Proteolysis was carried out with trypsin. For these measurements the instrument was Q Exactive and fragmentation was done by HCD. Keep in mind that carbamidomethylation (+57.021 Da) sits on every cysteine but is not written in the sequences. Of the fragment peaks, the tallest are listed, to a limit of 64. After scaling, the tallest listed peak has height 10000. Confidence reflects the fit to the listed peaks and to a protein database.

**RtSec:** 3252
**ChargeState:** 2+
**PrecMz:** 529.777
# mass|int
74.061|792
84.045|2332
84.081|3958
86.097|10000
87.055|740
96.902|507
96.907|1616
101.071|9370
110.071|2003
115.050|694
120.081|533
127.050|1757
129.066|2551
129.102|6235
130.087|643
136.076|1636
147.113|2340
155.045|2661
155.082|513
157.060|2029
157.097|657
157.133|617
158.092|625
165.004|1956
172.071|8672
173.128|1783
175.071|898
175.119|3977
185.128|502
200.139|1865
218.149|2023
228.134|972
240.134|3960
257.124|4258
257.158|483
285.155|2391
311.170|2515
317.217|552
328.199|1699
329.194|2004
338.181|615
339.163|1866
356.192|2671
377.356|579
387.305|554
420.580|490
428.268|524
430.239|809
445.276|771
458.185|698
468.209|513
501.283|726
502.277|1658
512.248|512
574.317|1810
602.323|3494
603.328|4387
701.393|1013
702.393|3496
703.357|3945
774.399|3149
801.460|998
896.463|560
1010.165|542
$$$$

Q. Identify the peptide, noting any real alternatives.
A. GNLAEEGAVAK
How sure: confident

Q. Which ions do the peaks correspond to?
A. imm(E-H2O) = 84.045, imm(K-NH3) = 84.081, imm(L/I) = 86.097, imm(N) = 87.055, y1-H2O = 129.102, y1-NH3 = 130.087, y1 = 147.113, b2-NH3 = 155.045, b2 = 172.071, y2-H2O = 200.139, y2 = 218.149, int(GAV) = 228.134, a3 = 257.158, b3 = 285.155, y3 = 317.217, a4 = 328.199, b4-H2O = 338.181, b4-NH3 = 339.163, b4 = 356.192, y5 = 445.276, b5-NH3 = 468.209, y6 = 574.317, y7 = 703.357, y8 = 774.399
Apparently also in the isolation window: GAQVVTATPGR (2+, m/z 528.79): b2 = 129.066, y1 = 175.119, b3 = 257.124, y3 = 329.194, y4 = 430.239, y6 = 602.323, y7 = 701.393